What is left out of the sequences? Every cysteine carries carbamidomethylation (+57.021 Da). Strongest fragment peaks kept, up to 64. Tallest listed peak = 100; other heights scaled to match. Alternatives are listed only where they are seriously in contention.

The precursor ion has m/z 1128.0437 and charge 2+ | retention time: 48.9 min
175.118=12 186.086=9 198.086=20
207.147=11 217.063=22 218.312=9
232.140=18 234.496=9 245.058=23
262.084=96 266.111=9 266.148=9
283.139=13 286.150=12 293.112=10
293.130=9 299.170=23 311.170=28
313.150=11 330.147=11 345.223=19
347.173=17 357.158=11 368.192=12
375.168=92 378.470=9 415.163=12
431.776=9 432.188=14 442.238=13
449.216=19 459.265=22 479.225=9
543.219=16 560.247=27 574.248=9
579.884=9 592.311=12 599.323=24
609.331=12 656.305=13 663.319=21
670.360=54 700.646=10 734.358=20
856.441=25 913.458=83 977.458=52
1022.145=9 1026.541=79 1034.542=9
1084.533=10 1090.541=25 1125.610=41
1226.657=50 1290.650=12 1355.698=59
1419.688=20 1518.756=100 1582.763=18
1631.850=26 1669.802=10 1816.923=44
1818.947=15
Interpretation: M(+15.99)NIGQIYETVLGWAGM(+15.99)NLGR, probability 0.99
Modifications: oxidation on M1 and oxidation on M16; Formula: C98H155N27O30S2; Monoisotopic mass: 2254.0875 Da; Precursor mass error: -6.5 ppm; Share of listed intensity explained: 82%; Source protein: DNA-directed RNA polymerase subunit beta (rpoB, A5FIJ3); Position in protein: 1090-1109; Precursor neutral mass: 2254.073 Da
Matched peaks: 175.118 = y1; 198.086 = b2-CH4SO; 232.140 = y2; 245.058 = b2-NH3; 262.084 = b2; 299.170 = internal-IGQ; 311.170 = b3-CH4SO; 345.223 = y3; 347.173 = a3; 357.158 = b3-H2O; 368.192 = b4-CH4SO; 375.168 = b3; 415.163 = b4-NH3; 432.188 = b4; 442.238 = y4-NH3; 459.265 = y4; 543.219 = b5-NH3; 560.247 = b5; 599.323 = y6-CH4SO; 609.331 = b6-CH4SO; 656.305 = b6-NH3; 663.319 = y6; 670.360 = y7-CH4SO; 734.358 = y7; 856.441 = y8-CH4SO; 913.458 = y9-CH4SO; 977.458 = y9; 1026.541 = y10-CH4SO; 1090.541 = y10; 1125.610 = y11-CH4SO; 1226.657 = y12-CH4SO; 1290.650 = y12; 1355.698 = y13-CH4SO; 1419.688 = y13; 1518.756 = y14-CH4SO; 1582.763 = y14; 1631.850 = y15-CH4SO; 1816.923 = y17-CH4SO

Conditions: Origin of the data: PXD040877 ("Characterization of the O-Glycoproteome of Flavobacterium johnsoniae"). The sample derives from Flavobacterium johnsoniae UW101. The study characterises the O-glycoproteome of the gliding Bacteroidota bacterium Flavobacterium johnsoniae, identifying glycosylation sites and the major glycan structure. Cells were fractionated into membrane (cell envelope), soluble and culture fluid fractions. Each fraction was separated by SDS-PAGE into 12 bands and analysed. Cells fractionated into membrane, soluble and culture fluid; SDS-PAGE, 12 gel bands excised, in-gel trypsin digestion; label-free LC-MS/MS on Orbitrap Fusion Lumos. Experimental condition: strain: UW101; material: soluble fraction; extract: SDS-PAGE gel bands, trypsin digest. Digestion enzyme: trypsin. Spectra were acquired on Orbitrap Fusion Lumos.